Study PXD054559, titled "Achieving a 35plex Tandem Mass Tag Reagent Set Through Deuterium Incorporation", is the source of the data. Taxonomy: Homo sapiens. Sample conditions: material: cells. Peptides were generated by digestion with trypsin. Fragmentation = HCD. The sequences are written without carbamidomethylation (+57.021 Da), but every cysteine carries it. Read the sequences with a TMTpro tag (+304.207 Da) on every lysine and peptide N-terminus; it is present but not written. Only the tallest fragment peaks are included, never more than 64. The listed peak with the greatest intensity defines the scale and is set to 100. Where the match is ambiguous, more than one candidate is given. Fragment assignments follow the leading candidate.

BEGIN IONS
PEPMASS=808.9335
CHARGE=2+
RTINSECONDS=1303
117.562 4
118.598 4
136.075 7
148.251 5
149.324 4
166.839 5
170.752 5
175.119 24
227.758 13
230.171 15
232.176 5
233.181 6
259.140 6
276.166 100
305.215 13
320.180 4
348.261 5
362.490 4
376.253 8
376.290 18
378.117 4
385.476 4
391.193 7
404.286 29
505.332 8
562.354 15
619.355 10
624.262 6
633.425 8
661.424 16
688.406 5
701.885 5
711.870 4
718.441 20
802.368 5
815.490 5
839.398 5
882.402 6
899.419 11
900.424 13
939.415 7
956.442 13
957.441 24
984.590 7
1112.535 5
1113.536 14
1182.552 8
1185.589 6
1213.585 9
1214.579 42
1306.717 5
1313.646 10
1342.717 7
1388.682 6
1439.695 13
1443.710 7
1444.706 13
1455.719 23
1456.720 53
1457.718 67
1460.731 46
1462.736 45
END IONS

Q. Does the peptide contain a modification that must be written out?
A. No reportable modification.

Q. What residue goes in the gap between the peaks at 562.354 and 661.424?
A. The match is valine (V): gap 99.070, residue mass 99.068.

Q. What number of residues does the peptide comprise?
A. The peptide is 13 residues long.

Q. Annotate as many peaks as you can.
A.
y1: 175.119
y2: 276.166
y3: 391.193
y7: 802.368
y8: 899.419
y9: 956.442
y11: 1112.535
y12: 1213.585
b1: 404.286
b2: 505.332
b3: 562.354
b4: 661.424
b5: 718.441
b6: 815.490
y2-NH3: 259.140
y8-NH3: 882.402
y9-NH3: 939.415
a1: 376.290
a4: 633.425
PPANED internal: 624.262
intact tag: 305.215

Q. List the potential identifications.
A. VTGVGPPANEDTR
How sure: 99%

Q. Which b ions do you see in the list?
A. b1, b2, b3, b4, b5 and b6.

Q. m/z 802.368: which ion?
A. Peak at m/z 802.368, assigned y7: the last 7 residues (PANEDTR), charge 1+.

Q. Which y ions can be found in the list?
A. y1, y2, y3, y7, y8, y9, y11 and y12.